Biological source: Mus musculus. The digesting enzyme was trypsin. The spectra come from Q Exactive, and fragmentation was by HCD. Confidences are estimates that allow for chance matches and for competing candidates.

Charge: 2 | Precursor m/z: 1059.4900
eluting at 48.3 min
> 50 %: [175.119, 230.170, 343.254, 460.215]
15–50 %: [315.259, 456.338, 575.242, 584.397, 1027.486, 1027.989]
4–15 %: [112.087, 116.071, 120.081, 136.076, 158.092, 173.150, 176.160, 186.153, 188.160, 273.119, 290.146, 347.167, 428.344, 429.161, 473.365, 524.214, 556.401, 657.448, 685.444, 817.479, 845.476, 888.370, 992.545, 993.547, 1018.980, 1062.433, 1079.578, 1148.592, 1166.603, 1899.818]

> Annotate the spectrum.
175.119 = y1; 290.146 = y2; 524.214 = y4; 888.370 = y15++; 343.254 = b1; 456.338 = b2; 584.397 = b3; 685.444 = b4; 845.476 = b5; 992.545 = b6; 1079.578 = b7; 1166.603 = b8; 158.092 = y1-NH3; 273.119 = y2-NH3; 460.215 = y4-CH4SO; 575.242 = y5-CH4SO; 1062.433 = y10-CH4SO; 1148.592 = b8-H2O; 315.259 = a1; 428.344 = a2; 556.401 = a3; 657.448 = a4; 817.479 = a5; 1027.486 = precursor-CH4SO++; 429.161 = internal PTDD; 112.087 = imm(R-NH3); 120.081 = imm(F); 230.170 = intact tag; 1027.989 = precursor-CH4SO++ 13C

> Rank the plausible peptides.
1. [+229.1629]-LLQTC[+57.0215]FSSPTDDSM[+15.9949]DR 0.99

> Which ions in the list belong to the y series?
y1, y2, y4 and y15.

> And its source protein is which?
Hsp70-binding protein 1 (Hspbp1, Q99P31), residues 342 to 357.